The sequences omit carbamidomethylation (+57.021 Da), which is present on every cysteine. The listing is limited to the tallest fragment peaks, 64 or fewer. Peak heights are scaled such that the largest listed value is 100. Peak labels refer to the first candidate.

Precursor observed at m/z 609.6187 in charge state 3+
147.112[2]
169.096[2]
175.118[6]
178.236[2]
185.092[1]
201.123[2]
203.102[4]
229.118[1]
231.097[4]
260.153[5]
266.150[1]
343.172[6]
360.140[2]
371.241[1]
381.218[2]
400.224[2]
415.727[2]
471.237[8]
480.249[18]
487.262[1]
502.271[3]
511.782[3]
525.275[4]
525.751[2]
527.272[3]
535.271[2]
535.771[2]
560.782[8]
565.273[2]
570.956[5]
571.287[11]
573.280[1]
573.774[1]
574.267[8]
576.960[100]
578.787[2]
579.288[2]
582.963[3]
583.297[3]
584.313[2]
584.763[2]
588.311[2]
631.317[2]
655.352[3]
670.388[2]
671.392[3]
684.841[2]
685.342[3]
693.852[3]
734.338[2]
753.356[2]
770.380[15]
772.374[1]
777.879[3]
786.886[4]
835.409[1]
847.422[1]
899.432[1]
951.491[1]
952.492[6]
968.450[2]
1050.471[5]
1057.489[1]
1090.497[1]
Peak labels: 175.118 [y1], 260.153 [y4++], 343.172 [b3], 381.218 [y6++], 415.727 [y7-H3PO4++], 471.237 [b4], 480.249 [y8-H3PO4++], 502.271 [y4-NH3], 573.280 [y10-H3PO4++], 576.960 [precursor-H3PO4+++], 584.313 [b5], 631.317 [y5-NH3], 655.352 [b6], 693.852 [y12-H3PO4++], 734.338 [y12-NH3++], 753.356 [b7-NH3], 770.380 [b7], 777.879 [b14-H3PO4++], 786.886 [y14-H3PO4++], 899.432 [b8], 968.450 [b9-H3PO4]
Proposed peptide: RADQLADES(ph)LESTRR (99%)
Chemical formula: C69H120N25O31P
Calculated mass: 1825.8320 Da
Precursor error: +1.3 ppm
Cleavages seen: 9 of 14
From protein: Synaptosomal-associated protein 25 (Snap25, P60879)
Location: 17-31
Observed mass: 1825.834 Da
Residues the ladder does not order: R1-D3, L10-E11, S12-R14

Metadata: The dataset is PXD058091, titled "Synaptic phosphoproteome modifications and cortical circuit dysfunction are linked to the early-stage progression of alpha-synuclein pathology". organism=Mus musculus. Sample details: strain: C57; material: sensorimotor cortex homogenate; treatment: alpha-synuclein preformed fibrils; time: 3 months post-injection; extract: phosphopeptide enrichment (PolyMAC). Protein cleavage by trypsin. Spectra were acquired by HCD fragmentation; the instrument was Orbitrap Fusion Lumos.